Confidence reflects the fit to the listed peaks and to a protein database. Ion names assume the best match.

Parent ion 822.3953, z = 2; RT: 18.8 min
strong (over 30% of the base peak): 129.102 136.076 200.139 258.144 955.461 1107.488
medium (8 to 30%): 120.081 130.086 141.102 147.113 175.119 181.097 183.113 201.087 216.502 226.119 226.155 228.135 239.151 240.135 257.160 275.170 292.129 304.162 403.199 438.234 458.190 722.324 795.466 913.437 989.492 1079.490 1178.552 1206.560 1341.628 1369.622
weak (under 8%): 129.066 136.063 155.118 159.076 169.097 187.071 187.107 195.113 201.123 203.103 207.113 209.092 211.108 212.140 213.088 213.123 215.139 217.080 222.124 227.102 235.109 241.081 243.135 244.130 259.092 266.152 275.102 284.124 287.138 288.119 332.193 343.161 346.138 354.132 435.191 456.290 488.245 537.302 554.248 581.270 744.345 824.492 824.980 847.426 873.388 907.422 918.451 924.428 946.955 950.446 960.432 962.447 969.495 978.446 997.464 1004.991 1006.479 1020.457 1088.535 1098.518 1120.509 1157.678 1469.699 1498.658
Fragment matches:
120.081: imm F
129.102: y_1-18
130.086: y_1-17
136.076: imm Y
147.113: y_1
207.113: a_2
235.109: b_2
257.160: y_2-18
258.144: y_2-17
275.170: y_2
288.119: int(SEA)
346.138: b_3-18
435.191: b_4
438.234: y_3
537.302: y_4
554.248: b_10^2
722.324: b_6
950.446: a_9
960.432: b_9-18
978.446: b_9
1079.490: a_10
1107.488: b_10
1206.560: b_11
1341.628: a_12
1369.622: b_12
Interpretation: FSEAMRQGAEVYQK
Chance of being right: 99%
PTMs: none
Elemental formula: C71H110N20O23S
Calculated monoisotopic mass: 1642.7773 Da
Error: -0.8 ppm
Cleavages seen: 8 of 13
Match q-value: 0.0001
Observed mass: 1642.776 Da
Cleavage: one end was not made by the enzyme

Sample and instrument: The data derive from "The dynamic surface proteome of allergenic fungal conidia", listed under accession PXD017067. The digesting enzyme was trypsin. These spectra were measured on Q Exactive.